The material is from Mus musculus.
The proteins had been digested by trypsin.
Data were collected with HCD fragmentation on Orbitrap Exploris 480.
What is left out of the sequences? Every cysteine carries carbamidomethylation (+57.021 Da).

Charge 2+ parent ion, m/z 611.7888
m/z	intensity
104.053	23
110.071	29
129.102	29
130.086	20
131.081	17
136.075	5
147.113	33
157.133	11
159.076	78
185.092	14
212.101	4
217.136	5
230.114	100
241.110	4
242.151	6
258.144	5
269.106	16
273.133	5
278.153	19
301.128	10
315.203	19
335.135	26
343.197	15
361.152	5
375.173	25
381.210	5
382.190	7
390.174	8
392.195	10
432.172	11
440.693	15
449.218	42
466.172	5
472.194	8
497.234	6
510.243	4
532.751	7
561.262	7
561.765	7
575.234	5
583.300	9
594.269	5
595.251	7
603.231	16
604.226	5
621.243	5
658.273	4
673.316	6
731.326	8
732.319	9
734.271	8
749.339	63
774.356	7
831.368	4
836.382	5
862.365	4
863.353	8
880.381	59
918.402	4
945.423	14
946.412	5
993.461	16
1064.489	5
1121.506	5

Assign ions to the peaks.
m/z 104.05: immonium M
m/z 110.07: immonium H
m/z 129.10: y1-H2O
m/z 130.09: y1-NH3
m/z 131.08: a2
m/z 136.08: immonium Y
m/z 147.11: y1
m/z 159.08: b2
m/z 212.10: b3-H2O
m/z 230.11: b3
m/z 241.11: internal-MH-CO
m/z 242.15: internal-GAI
m/z 269.11: internal-MH
m/z 273.13: internal-HY-CO
m/z 278.15: y2
m/z 301.13: internal-HY
m/z 315.20: a4
m/z 335.14: internal-YGN
m/z 343.20: b4
m/z 375.17: y6^2+
m/z 382.19: internal-IMH
m/z 392.20: y3
m/z 432.17: internal-MHY
m/z 440.69: y7^2+
m/z 449.22: y4
m/z 466.17: internal-YGNM
m/z 472.19: internal-HYGN
m/z 497.23: y8^2+
m/z 532.75: y9^2+
m/z 561.26: y10^2+
m/z 561.77: y10^2+ iso1
m/z 595.25: y5-NH3
m/z 732.32: y6-NH3
m/z 749.34: y6
m/z 774.36: b7
m/z 831.37: b8
m/z 863.35: y7-NH3
m/z 880.38: y7
m/z 945.42: b9
m/z 993.46: y8
m/z 1064.49: y9
m/z 1121.51: y10

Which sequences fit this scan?
TGAIMHYGNMK - 0.99

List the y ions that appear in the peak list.
y1, y2, y3, y4, y6, y7, y8, y9 and y10.

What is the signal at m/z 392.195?
That peak, m/z 392.195, is y3: the last 3 residues (NMK), charge 1+.

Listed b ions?
b2, b3, b4, b7, b8 and b9.